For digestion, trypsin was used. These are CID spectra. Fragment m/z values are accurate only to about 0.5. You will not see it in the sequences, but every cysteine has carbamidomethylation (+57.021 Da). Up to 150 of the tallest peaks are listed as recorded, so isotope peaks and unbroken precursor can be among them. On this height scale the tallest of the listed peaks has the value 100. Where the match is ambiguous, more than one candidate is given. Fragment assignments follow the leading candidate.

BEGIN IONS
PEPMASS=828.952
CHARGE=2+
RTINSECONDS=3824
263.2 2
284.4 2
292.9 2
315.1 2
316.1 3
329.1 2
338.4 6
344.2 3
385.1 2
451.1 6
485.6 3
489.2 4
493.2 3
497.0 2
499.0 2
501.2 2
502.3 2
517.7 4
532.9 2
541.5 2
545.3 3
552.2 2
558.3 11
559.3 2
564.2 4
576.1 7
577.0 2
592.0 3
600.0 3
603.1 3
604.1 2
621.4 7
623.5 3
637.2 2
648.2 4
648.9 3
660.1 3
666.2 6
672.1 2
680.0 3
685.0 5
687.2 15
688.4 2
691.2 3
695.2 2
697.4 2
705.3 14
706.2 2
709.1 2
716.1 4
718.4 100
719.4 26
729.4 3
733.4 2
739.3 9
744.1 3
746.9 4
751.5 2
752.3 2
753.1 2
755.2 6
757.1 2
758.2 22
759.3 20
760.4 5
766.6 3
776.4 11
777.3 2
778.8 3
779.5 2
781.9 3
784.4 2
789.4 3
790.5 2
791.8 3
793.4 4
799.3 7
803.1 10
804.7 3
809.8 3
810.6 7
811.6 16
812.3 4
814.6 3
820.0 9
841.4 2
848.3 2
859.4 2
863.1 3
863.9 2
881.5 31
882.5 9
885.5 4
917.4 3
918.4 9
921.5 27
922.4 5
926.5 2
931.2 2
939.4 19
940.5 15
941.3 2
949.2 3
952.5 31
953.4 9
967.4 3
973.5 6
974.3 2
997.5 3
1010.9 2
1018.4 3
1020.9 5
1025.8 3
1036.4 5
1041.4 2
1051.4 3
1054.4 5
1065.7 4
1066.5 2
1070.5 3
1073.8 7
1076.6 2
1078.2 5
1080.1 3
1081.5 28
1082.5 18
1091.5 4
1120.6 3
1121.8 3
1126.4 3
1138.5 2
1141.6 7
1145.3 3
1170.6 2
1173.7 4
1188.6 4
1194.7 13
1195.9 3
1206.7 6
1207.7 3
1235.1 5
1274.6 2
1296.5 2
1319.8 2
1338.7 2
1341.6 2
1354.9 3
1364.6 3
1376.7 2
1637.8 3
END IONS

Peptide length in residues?
It has 15 residues.

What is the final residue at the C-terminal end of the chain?
Lysine (K).

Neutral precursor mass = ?
1655.889 Da; that is (m/z − 1.00728) times 2.

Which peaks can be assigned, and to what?
621.4 is y6, 718.4 is y7 +P, 881.5 is y8 +Y, 952.5 is y9 +A, 1081.5 is y10 +E, 1194.7 is y11 +L, 316.1 is b3 +TVD, 705.3 is b6 +FLE, 776.4 is b7 +A, 939.4 is b8 +Y, 1036.4 is b9 +P, 1206.7 is b11 +GI, 1319.8 is b12 +L, 1376.7 is b13 +G, 558.3 is b5-H2O, 687.2 is b6-H2O, 758.2 is b7-H2O, 921.5 is b8-H2O, 1018.4 is b9-H2O, 1188.6 is b11-H2O, 820.0 is prec-H2O^2, 559.3 is b5-H2O+i, 688.4 is b6-H2O+i, 706.2 is b6+i, 719.4 is y7+i, 777.3 is b7+i, 882.5 is y8+i, 922.4 is b8-H2O+i, 953.4 is y9+i, 1082.5 is y10+i, 1195.9 is y11+i, 1207.7 is b11+i

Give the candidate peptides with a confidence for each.
1. TVDFLEAYPGILGQK(+6.02) (99%)

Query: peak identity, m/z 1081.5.
The peak at m/z 1081.5 is the ion y10, which here means the last 10 residues (EAYPGILGQK), charge 1+.

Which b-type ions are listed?
b3, b6, b7, b8, b9, b11, b12 and b13.

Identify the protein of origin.
Peroxisomal acyl-coenzyme A oxidase 3 (Acox3, Q9EPL9), residues 485 to 499.

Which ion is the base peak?
m/z 718.4, ion y7, the last 7 residues (PGILGQK), charge 1+.